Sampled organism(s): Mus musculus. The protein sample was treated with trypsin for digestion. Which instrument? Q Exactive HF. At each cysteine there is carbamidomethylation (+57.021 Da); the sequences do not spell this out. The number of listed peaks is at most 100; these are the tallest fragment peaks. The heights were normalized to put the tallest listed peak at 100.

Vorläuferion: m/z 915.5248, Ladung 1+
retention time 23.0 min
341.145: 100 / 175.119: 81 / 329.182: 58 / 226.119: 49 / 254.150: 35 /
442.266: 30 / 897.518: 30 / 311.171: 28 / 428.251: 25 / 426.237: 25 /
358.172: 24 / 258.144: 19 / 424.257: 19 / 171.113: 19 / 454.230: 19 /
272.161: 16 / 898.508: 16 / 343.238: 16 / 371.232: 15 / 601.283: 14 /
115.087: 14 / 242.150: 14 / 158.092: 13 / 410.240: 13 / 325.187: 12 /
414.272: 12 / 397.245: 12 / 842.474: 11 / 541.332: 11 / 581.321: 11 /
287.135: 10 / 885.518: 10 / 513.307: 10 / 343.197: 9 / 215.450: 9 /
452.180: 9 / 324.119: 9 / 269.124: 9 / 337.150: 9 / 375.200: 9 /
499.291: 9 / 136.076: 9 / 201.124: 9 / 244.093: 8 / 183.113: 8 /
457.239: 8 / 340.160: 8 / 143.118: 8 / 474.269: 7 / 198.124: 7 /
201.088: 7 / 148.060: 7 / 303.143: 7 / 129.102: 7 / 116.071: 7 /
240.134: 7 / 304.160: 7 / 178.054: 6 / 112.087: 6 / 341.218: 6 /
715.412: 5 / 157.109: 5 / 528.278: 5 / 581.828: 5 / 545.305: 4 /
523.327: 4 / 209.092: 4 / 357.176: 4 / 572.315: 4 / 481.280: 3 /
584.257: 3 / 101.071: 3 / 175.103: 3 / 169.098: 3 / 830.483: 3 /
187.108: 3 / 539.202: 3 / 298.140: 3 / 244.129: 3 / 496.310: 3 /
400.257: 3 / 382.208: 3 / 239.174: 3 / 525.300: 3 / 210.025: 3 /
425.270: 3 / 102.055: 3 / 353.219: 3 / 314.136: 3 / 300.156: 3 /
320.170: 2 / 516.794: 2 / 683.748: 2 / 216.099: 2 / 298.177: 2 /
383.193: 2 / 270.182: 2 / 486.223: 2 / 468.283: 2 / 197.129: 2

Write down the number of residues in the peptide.
Number of residues: 9.

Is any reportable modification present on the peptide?
No, nothing to report.

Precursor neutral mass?
Evaluating 1 × (m/z − 1.00728) gives 914.518 Da.

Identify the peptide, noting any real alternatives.
#1 ISAVAVAER [0.99]

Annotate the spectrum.
y1 (175.12), int SAVA (329.18), b5 (442.27), prec-H2O (897.52), int SAV (258.14), b5-H2O (424.26), b3 (272.16), prec-NH3 (898.51), b4 (371.23), int AVA (242.15), a5 (414.27), b6 (541.33), y3 (375.20), b2 (201.12), y4-NH3 (457.24), y4 (474.27), int SAV-H2O (240.13), y2 (304.16), imm. R-NH3 (112.09), int AVAV (341.22), y7 (715.41), y1-H2O (157.11), y5-NH3 (528.28), y5 (545.31), b6-H2O (523.33), imm. E (102.06), b4-H2O (353.22), int VAE (300.16), int VAV (270.18)

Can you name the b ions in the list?
b2, b3, b4, b5 and b6.

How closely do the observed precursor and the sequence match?
Computed m/z 915.5258, giving -1.1 ppm error.

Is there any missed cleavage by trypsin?
None.